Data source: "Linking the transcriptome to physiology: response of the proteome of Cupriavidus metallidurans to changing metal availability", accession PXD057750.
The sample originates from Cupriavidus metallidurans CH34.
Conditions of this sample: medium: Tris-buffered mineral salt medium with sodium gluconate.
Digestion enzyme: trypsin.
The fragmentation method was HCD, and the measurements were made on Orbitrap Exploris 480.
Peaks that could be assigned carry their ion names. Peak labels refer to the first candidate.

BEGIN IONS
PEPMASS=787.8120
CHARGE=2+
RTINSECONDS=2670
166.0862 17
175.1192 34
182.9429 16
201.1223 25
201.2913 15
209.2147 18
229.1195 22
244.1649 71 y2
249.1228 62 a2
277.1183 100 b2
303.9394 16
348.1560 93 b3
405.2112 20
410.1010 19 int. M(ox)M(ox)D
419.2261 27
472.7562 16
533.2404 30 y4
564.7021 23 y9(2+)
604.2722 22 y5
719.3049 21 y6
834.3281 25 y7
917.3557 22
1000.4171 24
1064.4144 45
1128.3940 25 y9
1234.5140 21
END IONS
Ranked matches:
1. FEAVM(ox)M(ox)DDAC(cam)EPK: 99%
PTMs: oxidation on M5, oxidation on M6 and carbamidomethylation on C10; Molecular formula: C64H99N15O25S3; Mass error: -0.3 ppm; Matched intensity: 59%; From protein: Leucine/isoleucine/valine transporter subunit, periplasmic-binding component of ABC superfamily (livK1, Q1LKG9); Protein's organism: Cupriavidus metallidurans; Observed mass: 1573.609 Da